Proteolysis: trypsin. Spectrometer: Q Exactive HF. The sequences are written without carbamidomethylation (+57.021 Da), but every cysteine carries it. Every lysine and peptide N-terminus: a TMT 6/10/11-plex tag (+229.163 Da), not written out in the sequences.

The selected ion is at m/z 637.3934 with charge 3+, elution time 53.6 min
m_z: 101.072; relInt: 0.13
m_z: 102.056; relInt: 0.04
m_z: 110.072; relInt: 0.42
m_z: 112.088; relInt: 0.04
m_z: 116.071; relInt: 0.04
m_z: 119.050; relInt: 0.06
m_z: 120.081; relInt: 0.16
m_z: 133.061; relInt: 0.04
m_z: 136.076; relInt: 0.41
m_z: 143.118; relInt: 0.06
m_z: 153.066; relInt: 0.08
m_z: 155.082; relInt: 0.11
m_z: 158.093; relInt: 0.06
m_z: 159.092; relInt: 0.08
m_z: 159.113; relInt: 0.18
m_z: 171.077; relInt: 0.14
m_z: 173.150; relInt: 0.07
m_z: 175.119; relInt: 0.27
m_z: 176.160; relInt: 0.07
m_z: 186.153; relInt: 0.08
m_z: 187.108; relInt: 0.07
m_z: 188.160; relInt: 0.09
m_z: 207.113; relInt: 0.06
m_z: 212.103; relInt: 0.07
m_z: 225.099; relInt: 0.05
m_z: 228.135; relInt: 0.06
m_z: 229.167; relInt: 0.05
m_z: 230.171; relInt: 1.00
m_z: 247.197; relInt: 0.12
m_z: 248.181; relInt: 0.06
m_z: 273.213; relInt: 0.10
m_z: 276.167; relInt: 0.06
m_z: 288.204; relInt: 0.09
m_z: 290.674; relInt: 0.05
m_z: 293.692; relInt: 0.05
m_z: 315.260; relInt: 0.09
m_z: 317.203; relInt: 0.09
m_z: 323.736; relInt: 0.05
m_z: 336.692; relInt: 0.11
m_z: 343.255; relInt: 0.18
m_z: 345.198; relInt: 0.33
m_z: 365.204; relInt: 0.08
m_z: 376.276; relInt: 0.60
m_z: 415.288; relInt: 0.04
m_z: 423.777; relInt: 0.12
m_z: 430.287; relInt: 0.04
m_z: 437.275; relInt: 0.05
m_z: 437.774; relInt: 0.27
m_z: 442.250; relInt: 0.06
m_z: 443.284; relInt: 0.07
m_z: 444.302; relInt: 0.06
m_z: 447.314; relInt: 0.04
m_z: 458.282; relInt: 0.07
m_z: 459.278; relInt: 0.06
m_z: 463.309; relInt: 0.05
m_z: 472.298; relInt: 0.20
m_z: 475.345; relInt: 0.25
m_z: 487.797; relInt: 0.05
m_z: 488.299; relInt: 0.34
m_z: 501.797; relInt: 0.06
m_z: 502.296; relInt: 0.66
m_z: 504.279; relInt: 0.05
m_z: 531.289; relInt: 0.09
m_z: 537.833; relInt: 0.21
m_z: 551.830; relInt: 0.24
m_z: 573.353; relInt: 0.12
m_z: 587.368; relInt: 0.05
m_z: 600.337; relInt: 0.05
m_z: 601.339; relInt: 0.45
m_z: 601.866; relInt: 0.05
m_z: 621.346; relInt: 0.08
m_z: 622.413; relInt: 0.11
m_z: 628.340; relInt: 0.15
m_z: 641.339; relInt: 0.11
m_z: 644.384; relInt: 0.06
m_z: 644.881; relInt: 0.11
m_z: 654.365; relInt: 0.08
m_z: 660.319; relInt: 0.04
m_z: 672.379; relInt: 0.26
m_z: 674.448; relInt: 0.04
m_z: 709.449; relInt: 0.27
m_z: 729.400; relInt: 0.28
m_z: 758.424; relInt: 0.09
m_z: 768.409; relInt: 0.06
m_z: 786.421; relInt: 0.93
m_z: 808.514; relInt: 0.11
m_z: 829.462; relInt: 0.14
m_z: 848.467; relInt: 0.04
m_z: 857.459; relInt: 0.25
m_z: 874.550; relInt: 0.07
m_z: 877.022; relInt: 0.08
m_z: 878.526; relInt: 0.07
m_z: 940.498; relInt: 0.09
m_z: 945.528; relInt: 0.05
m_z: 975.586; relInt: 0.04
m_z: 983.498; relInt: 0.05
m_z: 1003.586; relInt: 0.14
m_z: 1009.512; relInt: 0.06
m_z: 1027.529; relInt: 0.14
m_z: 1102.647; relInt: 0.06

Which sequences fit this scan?
SKAEEVVSFVK
Est. probability: 99%

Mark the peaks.
immonium E = 102.056, immonium F = 120.081, whole tag = 230.171, b1 = 317.203, y1 = 376.276, b4(2+) = 437.774, y2 = 475.345, b5(2+) = 502.296, b6(2+) = 551.830, y3 = 622.413, b8(2+) = 644.881, y4 = 709.449, y5 = 808.514, a5 = 975.586, b5 = 1003.586, b6 = 1102.647

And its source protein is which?
FUN14 domain-containing protein 2 (Fundc2, Q9D6K8), residues 122 to 132.

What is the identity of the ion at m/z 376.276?
m/z: 376.276 | Ion: y1 | Description: the last residue (K), charge 1+